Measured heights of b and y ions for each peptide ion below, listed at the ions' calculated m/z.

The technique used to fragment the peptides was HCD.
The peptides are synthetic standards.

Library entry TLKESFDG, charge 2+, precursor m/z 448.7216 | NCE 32
191.066 <68> = y2+, 215.139 <28> = b2+, 338.135 <5> = y3+, 343.234 <4> = b3+, 411.206 <3> = b7++, 425.167 <3> = y4+,
472.277 <12> = b4+, 554.209 <3> = y5+, 559.309 <27> = b5+, 682.304 <100> = y6+, 706.377 <13> = b6+, 795.388 <14> = y7+,
821.404 <3> = b7+

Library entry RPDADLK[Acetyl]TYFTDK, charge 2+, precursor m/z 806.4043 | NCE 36
147.113 <70> = y1+, 254.161 <39> = b2+, 262.140 <88> = y2+, 363.187 <89> = y3+, 369.188 <62> = b3+, 419.725 <25> = b7++,
440.225 <13> = b4+, 470.248 <39> = b8++, 510.256 <49> = y4+, 551.780 <5> = b9++, 555.252 <100> = b5+, 668.336 <46> = b6+,
673.319 <21> = y5+, 774.367 <14> = y6+, 838.442 <66> = b7+, 939.489 <67> = b8+, 944.472 <7> = y7+, 1102.553 <71> = b9+,
1243.620 <2> = y10+, 1249.621 <24> = b10+, 1350.669 <8> = b11+, 1358.647 <2> = y11+, 1455.700 <2> = y12+, 1465.696 <22> = b12+

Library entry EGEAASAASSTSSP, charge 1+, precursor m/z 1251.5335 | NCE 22
458.188 <5> = b5+, 545.220 <5> = b6+, 565.246 <3> = y6+, 616.257 <17> = b7+, 636.284 <16> = y7+, 687.294 <41> = b8+,
707.321 <10> = y8+, 774.326 <32> = b9+, 794.353 <13> = y9+, 861.358 <17> = b10+, 865.390 <6> = y10+, 936.427 <3> = y11+,
962.406 <24> = b11+, 1049.438 <25> = b12+, 1136.470 <100> = b13+

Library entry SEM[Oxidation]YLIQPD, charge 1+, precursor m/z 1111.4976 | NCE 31
134.045 <18> = y1+, 231.098 <25> = y2+, 364.117 <100> = b3+, 527.181 <76> = b4+, 640.265 <86> = b5+, 753.349 <24> = b6+

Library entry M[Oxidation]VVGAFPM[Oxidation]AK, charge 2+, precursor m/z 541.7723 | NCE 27
147.113 <5> = y1+, 218.150 <3> = y2+, 247.111 <64> = b2+, 346.180 <54> = b3+, 365.185 <2> = y3+, 403.201 <3> = b4+,
418.720 <3> = y8++, 462.238 <36> = y4+, 474.238 <3> = b5+, 609.307 <19> = y5+, 621.307 <3> = b6+, 680.344 <11> = y6+,
737.365 <94> = y7+, 836.433 <100> = y8+, 935.502 <5> = y9+

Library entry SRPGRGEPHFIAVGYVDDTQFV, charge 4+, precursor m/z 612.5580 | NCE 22
118.086 <8> = y1+, 265.155 <66> = y2+, 370.694 <4> = b7++, 374.525 <3> = b10+++, 393.213 <4> = y3+, 412.220 <6> = b11+++,
435.899 <15> = b12+++, 468.921 <9> = b13+++, 487.749 <3> = b9++, 487.928 <13> = b14+++, 494.261 <2> = y4+, 542.283 <29> = b15+++,
575.306 <23> = b16+++, 613.648 <21> = b17+++, 617.826 <7> = b11++, 651.990 <60> = b18+++, 653.344 <12> = b12++, 685.673 <52> = b19+++,
702.878 <15> = b13++, 728.359 <100> = b20+++, 731.389 <17> = b14++, 777.382 <7> = b21+++, 812.921 <23> = b15++, 823.383 <2> = y7+,
862.455 <11> = b16++, 919.968 <3> = b17++, 977.482 <6> = b18++, 1028.006 <6> = b19++, 1043.468 <2> = y9+, 1092.035 <4> = b20++

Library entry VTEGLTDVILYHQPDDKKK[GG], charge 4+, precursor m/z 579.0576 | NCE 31
201.123 <37> = b2+, 261.156 <3> = y1+, 316.690 <6> = y4++, 330.166 <3> = b3+, 387.187 <5> = b4+, 389.251 <8> = y2+,
422.730 <3> = y6++, 424.883 <3> = y9+++, 462.577 <4> = y10+++, 500.271 <8> = b5+, 517.346 <11> = y3+, 533.295 <3> = y12+++,
555.289 <25> = y8++, 605.320 <11> = y14+++, 632.373 <6> = y4+, 636.820 <44> = y9++, 662.021 <6> = y16+++, 693.362 <100> = y10++,
716.346 <17> = b7+, 747.400 <4> = y5+, 749.904 <83> = y11++, 783.912 <4> = b14++, 799.438 <36> = y12++, 815.415 <7> = b8+,
844.452 <44> = y6+, 856.952 <60> = y13++, 907.476 <79> = y14++, 928.499 <5> = b9+, 964.018 <6> = y15++, 972.511 <8> = y7+,
992.529 <41> = y16++, 1109.570 <8> = y8+, 1272.633 <5> = y9+

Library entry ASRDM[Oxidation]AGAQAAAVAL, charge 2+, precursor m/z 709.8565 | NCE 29
132.102 <4> = y1+, 203.139 <15> = y2+, 302.207 <4> = y3+, 373.245 <1> = y4+, 388.671 <2> = b8++, 452.701 <25> = b9++,
488.219 <84> = b10++, 523.738 <100> = b11++, 559.256 <57> = b12++, 577.240 <2> = b5+, 608.791 <8> = b13++, 644.309 <1> = b14++,
648.277 <3> = b6+, 705.298 <2> = b7+, 776.336 <4> = b8+, 904.394 <6> = b9+, 975.431 <6> = b10+, 1046.468 <8> = b11+,
1117.505 <22> = b12+, 1216.574 <5> = b13+